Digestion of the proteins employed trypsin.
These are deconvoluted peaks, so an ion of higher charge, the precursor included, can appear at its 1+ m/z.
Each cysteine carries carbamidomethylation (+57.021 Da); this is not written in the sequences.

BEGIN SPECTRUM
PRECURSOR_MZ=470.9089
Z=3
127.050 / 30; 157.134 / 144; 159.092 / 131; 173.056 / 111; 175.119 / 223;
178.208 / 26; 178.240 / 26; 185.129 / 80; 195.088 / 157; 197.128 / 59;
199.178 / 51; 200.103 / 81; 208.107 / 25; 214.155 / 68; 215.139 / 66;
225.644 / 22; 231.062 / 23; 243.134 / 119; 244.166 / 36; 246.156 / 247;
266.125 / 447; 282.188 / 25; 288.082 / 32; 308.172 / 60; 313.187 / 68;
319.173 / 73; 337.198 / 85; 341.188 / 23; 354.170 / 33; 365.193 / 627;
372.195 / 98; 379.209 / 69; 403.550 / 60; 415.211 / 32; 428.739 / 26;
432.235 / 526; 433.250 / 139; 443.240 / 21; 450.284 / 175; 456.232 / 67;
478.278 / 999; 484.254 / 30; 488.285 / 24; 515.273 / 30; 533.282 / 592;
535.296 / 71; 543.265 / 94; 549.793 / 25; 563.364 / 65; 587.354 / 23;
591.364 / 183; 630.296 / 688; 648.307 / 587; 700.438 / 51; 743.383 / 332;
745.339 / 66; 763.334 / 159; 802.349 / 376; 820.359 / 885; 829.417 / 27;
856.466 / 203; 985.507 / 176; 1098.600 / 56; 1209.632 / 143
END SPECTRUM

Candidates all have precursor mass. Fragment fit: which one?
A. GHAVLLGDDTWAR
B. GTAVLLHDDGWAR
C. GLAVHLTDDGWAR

Answer: A

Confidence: 99%
Fragment assignments: 175.119 is y1, 246.156 is y2, 432.235 is y3, 533.282 is y4, 648.307 is y5, 763.334 is y6, 820.359 is y7, 195.088 is b2, 266.125 is b3, 365.193 is b4, 478.278 is b5, 591.364 is b6, 415.211 is y3-NH3, 208.107 is y3-NH3 2+, 515.273 is y4-H2O, 630.296 is y5-H2O, 802.349 is y7-H2O, 337.198 is a4, 450.284 is a5, 563.364 is a6, 173.056 is internal GD, 231.062 is internal DD, 288.082 is internal GDD, 308.172 is internal HAV, 159.092 is immonium W